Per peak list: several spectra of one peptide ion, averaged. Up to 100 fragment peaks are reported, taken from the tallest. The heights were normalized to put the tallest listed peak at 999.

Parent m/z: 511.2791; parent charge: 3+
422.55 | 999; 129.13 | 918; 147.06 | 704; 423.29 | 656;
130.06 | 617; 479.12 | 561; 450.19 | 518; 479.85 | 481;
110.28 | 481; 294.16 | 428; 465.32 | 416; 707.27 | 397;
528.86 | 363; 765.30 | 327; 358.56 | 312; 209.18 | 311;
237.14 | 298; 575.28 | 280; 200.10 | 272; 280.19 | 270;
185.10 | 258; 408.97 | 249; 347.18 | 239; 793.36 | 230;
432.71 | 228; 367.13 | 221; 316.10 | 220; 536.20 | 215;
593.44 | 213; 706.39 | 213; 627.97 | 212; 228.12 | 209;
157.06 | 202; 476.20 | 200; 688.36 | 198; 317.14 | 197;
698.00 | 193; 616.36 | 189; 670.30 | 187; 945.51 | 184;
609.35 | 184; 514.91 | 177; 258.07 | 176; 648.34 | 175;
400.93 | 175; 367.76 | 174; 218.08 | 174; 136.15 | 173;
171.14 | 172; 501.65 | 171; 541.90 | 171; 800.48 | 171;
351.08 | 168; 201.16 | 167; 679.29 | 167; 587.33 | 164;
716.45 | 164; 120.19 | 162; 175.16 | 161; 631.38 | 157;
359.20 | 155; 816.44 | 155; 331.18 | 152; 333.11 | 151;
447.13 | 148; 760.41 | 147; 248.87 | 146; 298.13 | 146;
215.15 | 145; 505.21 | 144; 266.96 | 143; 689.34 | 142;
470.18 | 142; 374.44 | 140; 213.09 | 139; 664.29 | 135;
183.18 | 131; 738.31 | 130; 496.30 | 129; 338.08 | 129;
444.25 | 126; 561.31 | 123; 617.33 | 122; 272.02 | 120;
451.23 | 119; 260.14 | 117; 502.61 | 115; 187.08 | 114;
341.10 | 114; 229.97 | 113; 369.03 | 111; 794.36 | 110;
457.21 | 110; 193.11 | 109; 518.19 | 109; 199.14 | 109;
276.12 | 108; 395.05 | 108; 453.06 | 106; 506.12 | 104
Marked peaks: b7++ (422.55), y1-H2O (129.13), y1 (147.06), b8++ (479.12), b4 (450.19), b5++ (294.16), b9++ (528.86), b6++ (358.56), a2 (209.18), b2 (237.14), y5 (575.28), y7++ (408.97), y3 (347.18), b10++ (593.44), y4 (476.20), y6 (688.36), y12++ (698.00), y8 (945.51), y11++ (648.34), y9++ (541.90), b3 (351.08), b5 (587.33), y7 (816.44), b3-H2O (333.11), b4 M+1 (451.23), y2 (260.14)
Leading candidate: HVNVHEQIVESLK [99%]
PTMs: none | Monoisotopic mass: 1530.8154 Da | Bonds covered: 12 of 12 | Order not shown by the fragments: none

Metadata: organism=Zea mays. Fragment ions were generated by HCD. Expect fragment mass errors of up to 0.5 m/z.